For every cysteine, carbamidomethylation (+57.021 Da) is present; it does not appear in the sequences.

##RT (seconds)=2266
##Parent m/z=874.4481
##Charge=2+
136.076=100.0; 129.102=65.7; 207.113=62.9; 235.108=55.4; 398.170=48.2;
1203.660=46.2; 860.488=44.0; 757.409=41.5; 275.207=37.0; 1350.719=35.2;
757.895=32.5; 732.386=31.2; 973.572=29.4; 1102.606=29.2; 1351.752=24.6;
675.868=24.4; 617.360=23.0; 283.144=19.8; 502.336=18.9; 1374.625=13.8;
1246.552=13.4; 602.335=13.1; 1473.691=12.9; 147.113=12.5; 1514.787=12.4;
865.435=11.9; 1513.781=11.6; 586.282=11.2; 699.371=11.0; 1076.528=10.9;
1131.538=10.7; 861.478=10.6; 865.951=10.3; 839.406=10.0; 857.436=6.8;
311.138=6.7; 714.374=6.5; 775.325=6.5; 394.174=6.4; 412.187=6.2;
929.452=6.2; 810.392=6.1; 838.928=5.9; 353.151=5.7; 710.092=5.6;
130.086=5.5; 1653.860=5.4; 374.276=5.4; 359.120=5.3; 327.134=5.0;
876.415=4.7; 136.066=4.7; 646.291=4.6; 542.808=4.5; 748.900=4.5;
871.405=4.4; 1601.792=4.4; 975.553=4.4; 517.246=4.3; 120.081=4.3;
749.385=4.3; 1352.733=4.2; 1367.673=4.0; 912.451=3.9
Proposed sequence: AYYFTELKDDQVKK (prob. 0.99)
Mods: none
Calculated monoisotopic mass: 1746.8829 Da
Precursor error: -0.7 ppm
Cleavages seen: 13 of 13
Protein: Hexokinase-1 (HK1, P19367)
Location: 8-21
Protein's organism: Homo sapiens
Order not fixed by the main ion series: none
Peaks accounted for: {"imm(F)": 120.081, "y1-18": 129.102, "y1-17": 130.086, "imm(Y)": 136.076, "y1": 147.113, "a2": 207.113, "b2": 235.108, "y2": 275.207, "YF-28 internal": 283.144, "YF internal": 311.138, "YY internal": 327.134, "DDQ internal": 359.120, "y3": 374.276, "YFT-18 internal": 394.174, "b3": 398.170, "YFT internal": 412.187, "y4": 502.336, "y9-18^2": 542.808, "y10^2": 602.335, "y5": 617.360, "b5": 646.291, "y11^2": 675.868, "y6-18": 714.374, "y6": 732.386, "y12-17^2": 748.900, "y12^2": 757.409, "b6": 775.325, "y13^2": 838.928, "y7": 860.488, "precursor-18^2": 865.435, "precursor-17^2": 865.951, "y8": 973.572, "y9": 1102.606, "b9": 1131.538, "y10": 1203.660, "b10": 1246.552, "y11": 1350.719, "b11": 1374.625, "b12": 1473.691, "y12": 1513.781, "y12+i": 1514.787, "b13": 1601.792}

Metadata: Sampled organism(s): Homo sapiens. Tandem mass spectra were obtained by HCD.